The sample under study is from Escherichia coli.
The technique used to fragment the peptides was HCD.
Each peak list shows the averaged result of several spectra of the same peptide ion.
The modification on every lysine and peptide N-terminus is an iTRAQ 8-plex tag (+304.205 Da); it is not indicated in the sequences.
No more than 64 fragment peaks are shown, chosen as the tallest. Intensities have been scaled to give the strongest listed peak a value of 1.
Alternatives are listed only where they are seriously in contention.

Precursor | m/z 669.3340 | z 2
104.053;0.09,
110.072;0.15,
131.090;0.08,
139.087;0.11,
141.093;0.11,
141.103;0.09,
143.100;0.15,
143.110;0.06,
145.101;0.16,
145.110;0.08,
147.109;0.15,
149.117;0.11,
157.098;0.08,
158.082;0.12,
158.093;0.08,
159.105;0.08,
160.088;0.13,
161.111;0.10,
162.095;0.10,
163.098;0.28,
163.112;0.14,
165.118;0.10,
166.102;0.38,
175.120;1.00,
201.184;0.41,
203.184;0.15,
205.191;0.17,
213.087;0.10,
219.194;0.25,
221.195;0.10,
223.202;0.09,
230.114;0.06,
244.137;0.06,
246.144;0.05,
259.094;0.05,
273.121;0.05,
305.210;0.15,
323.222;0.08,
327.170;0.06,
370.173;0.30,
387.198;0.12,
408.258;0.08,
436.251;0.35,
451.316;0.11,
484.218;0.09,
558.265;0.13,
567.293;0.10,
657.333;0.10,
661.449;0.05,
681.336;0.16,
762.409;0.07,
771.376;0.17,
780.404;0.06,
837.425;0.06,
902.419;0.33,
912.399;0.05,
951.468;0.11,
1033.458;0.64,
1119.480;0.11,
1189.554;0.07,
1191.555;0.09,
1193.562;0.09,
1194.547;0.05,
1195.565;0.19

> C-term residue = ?
Arginine, written R.

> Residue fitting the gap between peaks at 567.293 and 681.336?
Gap 114.043: asparagine (N), residue mass 114.043.

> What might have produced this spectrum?
MMNVGNPDR, 99%

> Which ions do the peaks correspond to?
104.053 [imm(M)]; 158.093 [y_1-NH3]; 175.120 [y_1]; 273.121 [y_2-NH3]; 305.210 [tag ion]; 370.173 [y_3-NH3]; 387.198 [y_3]; 408.258 [a_1]; 436.251 [b_1]; 484.218 [y_4-NH3]; 558.265 [y_5]; 567.293 [b_2]; 657.333 [y_6]; 681.336 [b_3]; 771.376 [y_7]; 780.404 [b_4]; 837.425 [b_5]; 902.419 [y_8]; 951.468 [b_6]

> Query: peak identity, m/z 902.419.
m/z 902.419 is labelled y_8, which refers to the last 8 residues (MNVGNPDR), charge 1+.

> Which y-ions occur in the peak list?
y1, y3, y5, y6, y7 and y8.

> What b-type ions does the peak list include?
b1, b2, b3, b4, b5 and b6.